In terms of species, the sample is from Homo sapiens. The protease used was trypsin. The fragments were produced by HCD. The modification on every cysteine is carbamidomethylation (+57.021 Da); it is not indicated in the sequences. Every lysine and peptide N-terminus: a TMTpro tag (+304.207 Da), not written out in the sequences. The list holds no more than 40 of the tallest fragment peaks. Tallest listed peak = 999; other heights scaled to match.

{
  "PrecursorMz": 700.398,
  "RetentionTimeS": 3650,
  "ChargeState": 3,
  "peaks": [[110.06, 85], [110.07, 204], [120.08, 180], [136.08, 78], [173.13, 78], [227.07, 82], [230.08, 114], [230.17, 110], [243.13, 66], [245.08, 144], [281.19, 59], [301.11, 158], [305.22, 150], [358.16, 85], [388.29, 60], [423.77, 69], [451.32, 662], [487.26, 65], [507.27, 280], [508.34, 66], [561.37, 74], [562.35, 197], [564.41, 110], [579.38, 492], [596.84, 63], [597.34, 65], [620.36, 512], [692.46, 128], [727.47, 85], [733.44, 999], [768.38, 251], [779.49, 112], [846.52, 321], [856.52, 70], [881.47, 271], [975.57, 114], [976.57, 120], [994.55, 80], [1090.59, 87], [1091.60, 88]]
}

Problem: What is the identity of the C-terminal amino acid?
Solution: Lysine (K)

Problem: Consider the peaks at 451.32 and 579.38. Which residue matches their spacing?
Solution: Observed 128.06, residue mass 128.06, matched to glutamine (Q).

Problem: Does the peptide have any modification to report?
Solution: No.

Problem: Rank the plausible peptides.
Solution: SDILIEDETSIQK (confident, 99%)

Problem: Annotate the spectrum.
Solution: {"b4": 733.44, "y1": 451.32, "b3": 620.36, "y2": 579.38, "b5": 846.52, "b2": 507.27, "y2-NH3": 562.35, "tag ion": 305.22, "internal-ED": 245.08, "y3": 692.46, "b6 isotope": 976.57, "b6": 975.57, "y4": 779.49, "b7 isotope": 1091.60, "b7": 1090.59, "internal-IED": 358.16, "internal-ED-H2O": 227.07, "y2-H2O": 561.37, "internal-IE": 243.13}

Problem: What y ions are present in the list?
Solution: y1, y2, y3 and y4.

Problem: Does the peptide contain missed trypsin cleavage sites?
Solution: No site was missed.

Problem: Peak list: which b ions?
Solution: b2, b3, b4, b5, b6 and b7.